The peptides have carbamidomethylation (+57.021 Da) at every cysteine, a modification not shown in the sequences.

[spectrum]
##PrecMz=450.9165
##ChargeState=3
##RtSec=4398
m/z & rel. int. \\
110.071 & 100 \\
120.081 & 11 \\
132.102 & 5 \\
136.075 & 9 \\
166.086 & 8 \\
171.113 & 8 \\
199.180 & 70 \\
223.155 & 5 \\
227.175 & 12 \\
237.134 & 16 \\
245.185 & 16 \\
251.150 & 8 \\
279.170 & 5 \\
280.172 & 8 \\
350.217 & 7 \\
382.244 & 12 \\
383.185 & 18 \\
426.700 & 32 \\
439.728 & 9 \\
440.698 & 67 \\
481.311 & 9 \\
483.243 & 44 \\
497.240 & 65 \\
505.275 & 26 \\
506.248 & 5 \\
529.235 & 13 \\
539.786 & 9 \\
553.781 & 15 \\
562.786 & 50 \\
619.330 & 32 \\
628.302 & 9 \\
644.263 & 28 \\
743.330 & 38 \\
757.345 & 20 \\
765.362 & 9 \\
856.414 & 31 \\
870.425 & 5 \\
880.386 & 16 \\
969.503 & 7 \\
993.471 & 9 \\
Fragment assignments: 110.071 imm(H); 132.102 y1; 199.180 a2; 223.155 internal HL-CO; 227.175 b2; 237.134 internal VH; 245.185 y2; 251.150 internal HL; 350.217 internal VHL; 382.244 y3; 481.311 y4; 505.275 y8 2+; 529.235 internal DERQ; 553.781 b9 2+; 562.786 y9 2+; 619.330 y10 2+; 870.425 b7; 969.503 b8
Candidate sequences:
1. LLDERQDVHLL - confident
Elemental formula: C59H99N17O19
Calculated mass: 1349.7303 Da
Mass error: -2.0 ppm
Bond coverage: 7 of 10
Species: Homo sapiens
Stretches of unproven order: E4-D7

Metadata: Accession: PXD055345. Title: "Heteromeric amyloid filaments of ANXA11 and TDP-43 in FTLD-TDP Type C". Biological source: Homo sapiens. Conditions of this sample: material: prefrontal cortex, sarkosyl-insoluble filament extract; clinical group: FTLD-TDP type C; extract: sarkosyl-insoluble, chymotrypsin digest; fraction: 2. Enzyme used for proteolysis: chymotrypsin. The mass spectrometer used was Q Exactive Plus, with HCD as the fragmentation method.